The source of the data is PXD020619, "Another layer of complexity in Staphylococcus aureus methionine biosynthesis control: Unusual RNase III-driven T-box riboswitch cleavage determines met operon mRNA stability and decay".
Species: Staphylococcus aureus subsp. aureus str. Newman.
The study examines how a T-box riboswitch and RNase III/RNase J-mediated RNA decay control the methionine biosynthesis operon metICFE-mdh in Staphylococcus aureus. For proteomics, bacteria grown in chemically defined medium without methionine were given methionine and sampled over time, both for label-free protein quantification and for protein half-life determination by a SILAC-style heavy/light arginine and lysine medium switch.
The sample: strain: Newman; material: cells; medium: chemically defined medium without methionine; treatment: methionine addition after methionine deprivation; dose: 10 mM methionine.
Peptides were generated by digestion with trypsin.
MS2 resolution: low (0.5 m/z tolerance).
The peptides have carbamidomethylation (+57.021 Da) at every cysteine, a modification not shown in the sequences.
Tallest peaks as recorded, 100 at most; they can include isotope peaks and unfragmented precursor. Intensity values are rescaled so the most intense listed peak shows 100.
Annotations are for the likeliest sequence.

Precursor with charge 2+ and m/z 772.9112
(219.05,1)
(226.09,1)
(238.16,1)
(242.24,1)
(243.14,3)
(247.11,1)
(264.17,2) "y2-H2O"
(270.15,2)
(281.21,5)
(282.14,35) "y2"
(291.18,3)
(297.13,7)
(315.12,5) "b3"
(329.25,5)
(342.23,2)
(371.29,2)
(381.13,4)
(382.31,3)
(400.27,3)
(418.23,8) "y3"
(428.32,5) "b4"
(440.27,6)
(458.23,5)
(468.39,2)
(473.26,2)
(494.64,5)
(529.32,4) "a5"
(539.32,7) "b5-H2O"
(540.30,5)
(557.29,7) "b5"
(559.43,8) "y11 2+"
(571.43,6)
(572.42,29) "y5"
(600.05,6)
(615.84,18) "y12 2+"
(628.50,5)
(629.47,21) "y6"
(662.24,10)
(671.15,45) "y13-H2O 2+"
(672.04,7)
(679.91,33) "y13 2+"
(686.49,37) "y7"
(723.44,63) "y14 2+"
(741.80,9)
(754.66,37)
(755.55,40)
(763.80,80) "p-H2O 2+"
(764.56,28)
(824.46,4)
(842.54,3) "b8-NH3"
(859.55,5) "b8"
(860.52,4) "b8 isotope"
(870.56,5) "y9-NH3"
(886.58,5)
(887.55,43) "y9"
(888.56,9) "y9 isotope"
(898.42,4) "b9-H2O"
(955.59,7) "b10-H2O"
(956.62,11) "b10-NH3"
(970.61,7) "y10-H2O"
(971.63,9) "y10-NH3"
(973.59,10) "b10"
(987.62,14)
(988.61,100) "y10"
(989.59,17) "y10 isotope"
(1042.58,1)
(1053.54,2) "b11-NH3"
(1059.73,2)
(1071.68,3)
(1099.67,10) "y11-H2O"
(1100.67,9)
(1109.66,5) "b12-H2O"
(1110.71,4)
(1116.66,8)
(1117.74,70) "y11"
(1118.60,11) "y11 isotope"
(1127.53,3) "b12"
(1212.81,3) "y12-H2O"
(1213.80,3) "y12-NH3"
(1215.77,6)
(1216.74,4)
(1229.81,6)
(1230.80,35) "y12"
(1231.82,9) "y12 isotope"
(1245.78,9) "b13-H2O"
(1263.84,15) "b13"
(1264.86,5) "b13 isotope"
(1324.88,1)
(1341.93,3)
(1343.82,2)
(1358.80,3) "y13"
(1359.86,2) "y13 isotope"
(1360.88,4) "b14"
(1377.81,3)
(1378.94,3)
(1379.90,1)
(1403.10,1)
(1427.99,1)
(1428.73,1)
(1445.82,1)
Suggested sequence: VSQLETNSGGPGK[+8.0142]PR[+10.0083]
ID confidence: 99%
Other candidates: none close
Modified residues: a heavy SILAC label on K13 and a heavy SILAC label on R15
Calculated mass: 1543.8073 Da
Share of listed intensity explained: 74%
Source protein: Poly(ribitol-phosphate) beta-N-acetylglucosaminyltransferase TarS (tarS, A0A0H3JPC6)